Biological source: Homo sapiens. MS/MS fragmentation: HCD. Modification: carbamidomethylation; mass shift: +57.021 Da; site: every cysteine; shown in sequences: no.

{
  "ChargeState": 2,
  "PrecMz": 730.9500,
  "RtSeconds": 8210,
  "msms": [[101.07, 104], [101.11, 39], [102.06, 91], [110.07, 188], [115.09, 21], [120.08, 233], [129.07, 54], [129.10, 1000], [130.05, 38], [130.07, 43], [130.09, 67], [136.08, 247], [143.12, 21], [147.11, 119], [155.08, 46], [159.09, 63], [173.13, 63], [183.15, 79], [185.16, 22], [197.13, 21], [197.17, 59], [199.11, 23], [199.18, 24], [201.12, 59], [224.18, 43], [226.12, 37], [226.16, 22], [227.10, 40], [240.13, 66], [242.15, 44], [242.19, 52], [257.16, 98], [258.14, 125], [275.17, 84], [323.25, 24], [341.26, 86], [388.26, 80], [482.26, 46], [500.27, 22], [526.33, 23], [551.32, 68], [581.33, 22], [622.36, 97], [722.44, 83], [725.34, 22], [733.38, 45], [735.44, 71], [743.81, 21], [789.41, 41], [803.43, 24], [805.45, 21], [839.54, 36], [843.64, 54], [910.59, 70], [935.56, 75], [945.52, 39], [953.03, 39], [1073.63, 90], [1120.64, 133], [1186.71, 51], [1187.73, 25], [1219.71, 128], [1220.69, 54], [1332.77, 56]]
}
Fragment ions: imm. Q = 101.07; a1 = 101.11; y1-18 = 129.10; y1-17 = 130.09; imm. Y = 136.08; y1 = 147.11; b2-18 = 224.18; b2 = 242.19; y2-18 = 257.16; y2-17 = 258.14; y2 = 275.17; b3-18 = 323.25; b3 = 341.26; y3 = 388.26; b5 = 526.33; y4 = 551.32; y5 = 622.36; precursor-17^2+ = 722.44; y6 = 735.44; b8 = 839.54; b9 = 910.59; y8 = 935.56; b10 = 1073.63; y10 = 1120.64; b11 = 1186.71; y11 = 1219.71; y12 = 1332.77
Matches: {"KLVGQSIIAYLQK": "99%"}
Chemical formula: C68H117N17O18
Calculated mass: 1459.8762 Da
Precursor mass error: +6.3 ppm
Intensity explained: 63%
Bonds covered: 10 of 12
Stretches of unproven order: G4-Q5, S6-I7